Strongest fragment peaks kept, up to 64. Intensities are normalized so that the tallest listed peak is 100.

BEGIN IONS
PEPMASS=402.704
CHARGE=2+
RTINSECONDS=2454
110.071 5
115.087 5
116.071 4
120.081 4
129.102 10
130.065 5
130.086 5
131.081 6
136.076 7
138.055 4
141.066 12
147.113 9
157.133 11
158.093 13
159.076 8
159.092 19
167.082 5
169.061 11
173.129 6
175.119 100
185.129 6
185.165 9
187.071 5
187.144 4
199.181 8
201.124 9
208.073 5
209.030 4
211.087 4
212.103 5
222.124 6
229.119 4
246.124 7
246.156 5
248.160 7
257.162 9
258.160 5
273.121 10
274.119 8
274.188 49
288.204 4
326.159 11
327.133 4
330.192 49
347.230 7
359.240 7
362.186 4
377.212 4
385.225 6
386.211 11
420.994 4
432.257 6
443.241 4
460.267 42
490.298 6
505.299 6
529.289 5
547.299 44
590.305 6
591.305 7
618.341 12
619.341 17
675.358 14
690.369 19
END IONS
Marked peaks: 158.093 (y1-17), 159.076 (a2), 159.092 (imm(W)), 169.061 (b2-18), 175.119 (y1), 187.071 (b2), 246.124 (int. SW-28), 257.162 (y2-17), 274.119 (int. SW), 274.188 (y2), 327.133 (b4-18), 443.241 (y3-17), 460.267 (y3), 529.289 (y4-18), 547.299 (y4), 618.341 (y5), 675.358 (y6)
Match: EGASWVR (near certain, 99%)
Elemental formula: C35H53N11O11; Theoretical neutral mass: 803.3926 Da; Intensity explained: 49%; Protein match: Neutral ceramidase (Rv0669c, O06769); Taxon: Mycobacterium tuberculosis; Precursor neutral mass: 803.393 Da; Stretches of unproven order: none

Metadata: The sample under study is from Mycobacterium tuberculosis H37Rv. Peptides were generated by digestion with trypsin. Spectra from Orbitrap Eclipse.